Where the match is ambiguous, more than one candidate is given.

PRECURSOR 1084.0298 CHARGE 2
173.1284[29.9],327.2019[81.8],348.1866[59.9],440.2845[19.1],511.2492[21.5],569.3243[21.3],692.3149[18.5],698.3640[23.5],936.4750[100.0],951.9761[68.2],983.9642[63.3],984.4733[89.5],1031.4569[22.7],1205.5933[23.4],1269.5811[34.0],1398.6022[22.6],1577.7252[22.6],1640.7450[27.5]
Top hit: TVPTKLEEGEM[+15.9949]PLNTYSNK (0.90)
PTMs: oxidation on M11
Theoretical neutral mass: 2166.0515 Da
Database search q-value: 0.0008
Observed mass: 2166.045 Da
Residues the ladder does not order: T1-V2, P3-K5, L6-E7, G9-M11, P12-T15, S17-K19
Identified fragments: 173.13: a2+ | 327.20: int. PTK | 348.19: y3+ | 440.28: int. PTKL | 511.25: y4+ | 569.32: int. PTKLE | 936.48: y8+ | 951.98: y17-CH4SO++ | 983.96: y17++ | 984.47: y17++ 13C | 1269.58: y11+ | 1398.60: y12+ | 1640.75: y14+

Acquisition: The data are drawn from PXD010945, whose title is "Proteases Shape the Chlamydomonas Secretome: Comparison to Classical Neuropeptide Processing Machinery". In terms of species, the sample is from Chlamydomonas reinhardtii. Soluble secretome of mating Chlamydomonas reinhardtii gametes (plus and minus mixed) was analysed to find proteases and cleaved extracellular matrix proteins such as pherophorins. Proteins were fractionated by SDS-PAGE gel slices and identified by LC-MS/MS. Runs are replicate secretome preparations without a comparison between conditions. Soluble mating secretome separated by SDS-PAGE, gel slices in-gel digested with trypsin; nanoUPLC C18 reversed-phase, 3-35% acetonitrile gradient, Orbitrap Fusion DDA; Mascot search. Cleavage enzyme: trypsin. Acquisition was done on Orbitrap Fusion.